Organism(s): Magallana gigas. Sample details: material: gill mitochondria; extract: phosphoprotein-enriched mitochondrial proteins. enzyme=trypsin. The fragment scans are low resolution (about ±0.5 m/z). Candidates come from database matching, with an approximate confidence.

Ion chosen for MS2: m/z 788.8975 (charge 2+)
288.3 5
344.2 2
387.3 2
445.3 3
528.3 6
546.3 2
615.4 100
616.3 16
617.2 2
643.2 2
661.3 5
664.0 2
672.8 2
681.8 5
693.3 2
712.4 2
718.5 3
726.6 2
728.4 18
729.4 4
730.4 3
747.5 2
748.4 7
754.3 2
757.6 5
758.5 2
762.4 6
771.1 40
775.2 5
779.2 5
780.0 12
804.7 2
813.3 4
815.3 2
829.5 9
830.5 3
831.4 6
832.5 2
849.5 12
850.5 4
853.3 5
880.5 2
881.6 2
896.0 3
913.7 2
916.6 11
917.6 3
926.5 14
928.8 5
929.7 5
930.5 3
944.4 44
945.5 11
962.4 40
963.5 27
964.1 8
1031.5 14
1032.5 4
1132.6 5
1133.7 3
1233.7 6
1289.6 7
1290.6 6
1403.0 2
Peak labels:
- y2, 288.3
- b3, 344.2
- y3, 387.3
- b4, 445.3
- b5-H2O, 528.3
- b5, 546.3
- y5, 615.4
- y5 isotope, 616.3
- b6-H2O, 643.2
- b6, 661.3
- y12^2, 681.8
- y6, 728.4
- y6 isotope, 729.4
- b7, 748.4
- p-H2O^2, 780.0
- y7, 829.5
- y7 isotope, 830.5
- b8-H2O, 831.4
- b8-H2O isotope, 832.5
- b8, 849.5
- b8 isotope, 850.5
- y8, 916.6
- y8 isotope, 917.6
- b9-H2O, 944.4
- b9-H2O isotope, 945.5
- b9, 962.4
- b9 isotope, 963.5
- y9, 1031.5
- y9 isotope, 1032.5
- y10, 1132.6
- y10 isotope, 1133.7
- y11, 1233.7
- b12, 1289.6
- b12 isotope, 1290.6
Best hit: DVETTDSTLPMVLR [99%]
PTMs: none; Chemical formula: C66H113N17O25S; Precursor mass error: -0.6 ppm; Bonds covered: 10 of 13; Stretches of unproven order: D1-V2, P10-M11, L13-R14